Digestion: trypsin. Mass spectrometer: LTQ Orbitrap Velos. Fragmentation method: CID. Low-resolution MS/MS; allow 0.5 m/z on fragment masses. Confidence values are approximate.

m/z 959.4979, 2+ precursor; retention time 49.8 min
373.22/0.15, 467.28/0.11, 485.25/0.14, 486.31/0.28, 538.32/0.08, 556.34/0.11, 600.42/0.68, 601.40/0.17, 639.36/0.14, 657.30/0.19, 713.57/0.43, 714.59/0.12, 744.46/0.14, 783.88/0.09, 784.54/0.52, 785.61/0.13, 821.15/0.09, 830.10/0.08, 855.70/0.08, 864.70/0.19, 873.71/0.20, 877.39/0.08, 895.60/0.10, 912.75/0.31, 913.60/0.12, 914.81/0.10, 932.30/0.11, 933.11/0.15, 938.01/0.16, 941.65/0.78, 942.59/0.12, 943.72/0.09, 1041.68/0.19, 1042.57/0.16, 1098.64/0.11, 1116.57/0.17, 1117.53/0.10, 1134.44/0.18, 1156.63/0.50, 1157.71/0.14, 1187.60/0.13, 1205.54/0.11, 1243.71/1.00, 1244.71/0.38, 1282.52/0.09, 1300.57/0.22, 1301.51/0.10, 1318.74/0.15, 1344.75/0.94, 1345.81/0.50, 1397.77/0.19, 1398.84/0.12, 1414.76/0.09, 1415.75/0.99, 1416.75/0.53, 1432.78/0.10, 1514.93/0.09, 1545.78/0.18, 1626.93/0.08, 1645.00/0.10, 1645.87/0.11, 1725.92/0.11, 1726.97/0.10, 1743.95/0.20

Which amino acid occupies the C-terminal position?
R (arginine).

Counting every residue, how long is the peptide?
Residues: 19.

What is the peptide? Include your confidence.
ATSGSVATSDEQALNLVVR
Certainty: very high

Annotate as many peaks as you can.
1243.71: y11+ | 1415.75: y13+ | 1344.75: y12+ | 600.42: y5+ | 1416.75: y13+ M+1 | 784.54: y7+ | 1345.81: y12+ M+1 | 1156.63: y10+ | 713.57: y6+ | 1244.71: y11+ M+1 | 912.75: y8+ | 486.31: y4+ | 1300.57: b14-H2O+ | 873.71: y17++ | 1743.95: b18+ | 657.30: b8-H2O+ | 1397.77: y13-H2O+ | 1041.68: y9+ | 1545.78: b16+ | 1134.44: b12+ | 601.40: y5+ M+1 | 1116.57: b12-H2O+ | 1318.74: b14+ | 373.22: y3+ | 485.25: b6-H2O+ | 1157.71: y10+ M+1 | 744.46: b9-H2O+ | 785.61: y7+ M+1 | 1187.60: b13-H2O+ | 913.60: y8+ M+1 | 714.59: y6+ M+1 | 1398.84: y13-H2O+ M+1 | 556.34: b7-H2O+ | 1725.92: b18-H2O+ | 1205.54: b13+ | 1726.97: b18-H2O+ M+1 | 1432.78: b15+ | 895.60: y8-NH3+ | 1301.51: b14-H2O+ M+1 | 1514.93: y14+ | 821.15: y16-H2O++ | 1414.76: b15-H2O+ | 830.10: y16++ | 1626.93: b17-H2O+ | 877.39: b10+

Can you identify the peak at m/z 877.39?
For m/z 877.39, the assignment is b10+: the first 10 residues (ATSGSVATSD), charge 1+.